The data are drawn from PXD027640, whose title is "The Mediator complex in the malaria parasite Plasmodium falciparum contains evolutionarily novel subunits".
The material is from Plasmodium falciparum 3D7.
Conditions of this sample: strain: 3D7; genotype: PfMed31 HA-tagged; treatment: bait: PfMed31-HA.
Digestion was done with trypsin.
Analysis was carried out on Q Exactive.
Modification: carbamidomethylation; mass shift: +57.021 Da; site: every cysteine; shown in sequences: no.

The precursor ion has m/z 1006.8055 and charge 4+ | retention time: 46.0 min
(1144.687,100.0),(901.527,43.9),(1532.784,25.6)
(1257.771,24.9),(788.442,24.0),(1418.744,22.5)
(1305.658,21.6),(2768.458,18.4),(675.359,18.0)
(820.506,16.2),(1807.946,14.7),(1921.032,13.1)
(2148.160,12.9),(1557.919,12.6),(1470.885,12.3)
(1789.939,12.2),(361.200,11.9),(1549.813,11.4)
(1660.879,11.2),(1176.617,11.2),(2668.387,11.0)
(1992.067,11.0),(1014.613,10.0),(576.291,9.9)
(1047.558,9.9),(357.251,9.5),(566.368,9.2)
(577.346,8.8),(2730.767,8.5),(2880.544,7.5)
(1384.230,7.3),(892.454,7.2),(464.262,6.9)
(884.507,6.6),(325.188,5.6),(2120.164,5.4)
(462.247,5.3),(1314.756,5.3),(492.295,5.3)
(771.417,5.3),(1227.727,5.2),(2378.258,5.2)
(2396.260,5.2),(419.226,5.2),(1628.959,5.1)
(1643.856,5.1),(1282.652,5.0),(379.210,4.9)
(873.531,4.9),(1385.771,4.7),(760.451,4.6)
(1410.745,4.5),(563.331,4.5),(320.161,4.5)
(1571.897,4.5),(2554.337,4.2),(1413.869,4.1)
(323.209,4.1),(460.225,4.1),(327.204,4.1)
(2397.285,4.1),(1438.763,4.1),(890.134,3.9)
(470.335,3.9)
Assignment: HIQLAVRNDEELNKFLAGVTFASGGVLPNIHNVLLPK
Assignment confidence: 0.99
Modifications: none; Calculated monoisotopic mass: 4023.2058 Da; Precursor error: -3.2 ppm; Matched intensity: 68%; Cleavages seen: 22 of 36; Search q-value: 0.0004; Protein: Histone H2A (P40282); Taxon: Plasmodium falciparum; Measured neutral mass: 4023.193 Da; Order not fixed by the main ion series: H1-Q3, V6-E10, G18-V19, T20-F21, P28-I30, H31-V33, L35-K37
Ion assignments: y10 at 1144.687, b13 at 1532.784, y11 at 1257.771, b12 at 1418.744, b11 at 1305.658, internal PNIHNV at 675.359, y7 at 820.506, b15 at 1807.946, b16 at 1921.032, b19 at 2148.160, y15 at 1557.919, y14 at 1470.885, b15-H2O at 1789.939, b3-H2O at 361.200, b14 at 1660.879, b10 at 1176.617, b25 at 2668.387, b17 at 1992.067, internal PNIHN at 576.291, y3 at 357.251, b27 at 2880.544, b26^2 at 1384.230, internal IHNV at 464.262, internal LPN at 325.188, a19 at 2120.164, internal PNIH at 462.247, b4 at 492.295, b21-H2O at 2378.258, b21 at 2396.260, y16 at 1628.959, b14-NH3 at 1643.856, b3 at 379.210, b5 at 563.331, internal TFA at 320.161, b23 at 2554.337, y13 at 1413.869, internal NVL at 327.204, b25^3 at 890.134, y4 at 470.335